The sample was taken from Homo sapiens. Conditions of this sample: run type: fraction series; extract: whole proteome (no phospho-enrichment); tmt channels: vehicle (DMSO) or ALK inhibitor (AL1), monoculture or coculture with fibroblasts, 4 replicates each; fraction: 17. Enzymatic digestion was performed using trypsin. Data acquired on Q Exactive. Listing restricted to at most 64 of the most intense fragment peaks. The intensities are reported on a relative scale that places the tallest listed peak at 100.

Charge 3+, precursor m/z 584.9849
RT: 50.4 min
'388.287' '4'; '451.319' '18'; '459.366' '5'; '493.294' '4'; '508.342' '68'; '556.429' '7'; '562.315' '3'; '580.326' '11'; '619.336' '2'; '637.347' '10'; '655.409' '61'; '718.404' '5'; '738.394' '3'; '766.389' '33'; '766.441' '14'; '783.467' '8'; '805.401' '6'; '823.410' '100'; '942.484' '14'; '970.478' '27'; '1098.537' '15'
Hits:
- (+304.21)-STSGEGFQFGK(+304.21) 0.99
Mods: a TMTpro tag on the N-terminus and a TMTpro tag on K11
Bond coverage: 9 of 10
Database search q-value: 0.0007
Order not fixed by the main ion series: S1-T2
Annotated peaks:
b(6)	823.410
y(2)	508.342
y(3)	655.409
b(5)	766.389
b(7)	970.478
y(1)	451.319
b(8)	1098.537
a(7)	942.484
y(4)-NH3	766.441
b(3)	580.326
b(4)	637.347
y(4)	783.467
b(6)-H2O	805.401
b(2)	493.294
b(3)-H2O	562.315
a(5)	738.394
b(4)-H2O	619.336